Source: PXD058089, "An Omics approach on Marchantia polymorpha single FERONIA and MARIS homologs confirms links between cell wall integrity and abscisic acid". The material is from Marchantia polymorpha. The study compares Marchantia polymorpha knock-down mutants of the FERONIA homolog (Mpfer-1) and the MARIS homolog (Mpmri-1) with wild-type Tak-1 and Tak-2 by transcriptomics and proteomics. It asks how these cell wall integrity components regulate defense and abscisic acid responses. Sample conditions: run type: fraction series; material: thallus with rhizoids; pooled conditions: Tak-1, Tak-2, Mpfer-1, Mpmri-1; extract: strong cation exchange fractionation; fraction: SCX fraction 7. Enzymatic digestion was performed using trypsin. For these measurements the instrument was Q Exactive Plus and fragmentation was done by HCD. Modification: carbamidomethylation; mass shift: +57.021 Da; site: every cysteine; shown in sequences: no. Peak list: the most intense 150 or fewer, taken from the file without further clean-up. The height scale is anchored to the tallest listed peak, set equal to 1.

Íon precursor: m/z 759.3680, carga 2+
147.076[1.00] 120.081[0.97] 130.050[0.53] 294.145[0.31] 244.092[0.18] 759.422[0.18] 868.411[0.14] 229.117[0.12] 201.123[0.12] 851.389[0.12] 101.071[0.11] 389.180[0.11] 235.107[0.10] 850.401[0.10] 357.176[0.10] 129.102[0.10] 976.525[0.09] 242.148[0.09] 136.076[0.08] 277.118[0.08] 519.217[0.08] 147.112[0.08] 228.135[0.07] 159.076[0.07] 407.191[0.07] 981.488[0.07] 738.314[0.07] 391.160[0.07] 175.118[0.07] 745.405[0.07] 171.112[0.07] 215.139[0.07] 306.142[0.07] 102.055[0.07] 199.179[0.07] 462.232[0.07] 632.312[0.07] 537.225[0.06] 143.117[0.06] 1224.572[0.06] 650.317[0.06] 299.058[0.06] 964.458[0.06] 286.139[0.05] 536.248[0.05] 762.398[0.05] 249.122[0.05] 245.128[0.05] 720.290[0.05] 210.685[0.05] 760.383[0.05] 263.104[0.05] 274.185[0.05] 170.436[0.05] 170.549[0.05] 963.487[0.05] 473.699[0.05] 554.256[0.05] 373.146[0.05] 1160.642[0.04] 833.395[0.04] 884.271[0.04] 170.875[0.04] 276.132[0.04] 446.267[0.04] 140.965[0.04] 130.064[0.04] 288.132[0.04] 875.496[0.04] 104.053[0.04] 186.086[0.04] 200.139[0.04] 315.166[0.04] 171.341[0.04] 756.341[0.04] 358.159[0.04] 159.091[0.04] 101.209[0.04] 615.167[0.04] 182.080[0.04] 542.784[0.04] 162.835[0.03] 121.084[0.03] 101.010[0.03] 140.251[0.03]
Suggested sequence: TGFTFSNLIQDFQ
Match probability: 0.99
Lower-ranked matches: -
Mods: none
Molecular formula: C70H100N16O22
Calculated monoisotopic mass: 1516.7198 Da
Error: +1.1 ppm
Bond coverage: 8 of 12
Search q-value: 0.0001
Observed mass: 1516.721 Da
Fragment ions: imm(Q) (101.071); imm(F) (120.081); imm(F)+i (121.084); y1-NH3 (130.050); y1 (147.076); b2 (159.076); int(FS) (235.107); int(IQ) (242.148); int(QD) (244.092); int(FT) (249.122); y2-H2O (276.132); y2-NH3 (277.118); b3-H2O (288.132); y2 (294.145); b3 (306.142); int(SNL) (315.166); int(IQD) (357.176); b4-H2O (389.180); y3-H2O (391.160); b4 (407.191); int(FSNL) (462.232); y4-H2O (519.217); b5-H2O (536.248); y4 (537.225); b5 (554.256); y5-H2O (632.312); y5 (650.317); b7-NH3 (738.314); b8-H2O (850.401); b8-NH3 (851.389); b8 (868.411); b9-H2O (963.487); y8 (964.458); b9 (981.488); b11 (1224.572)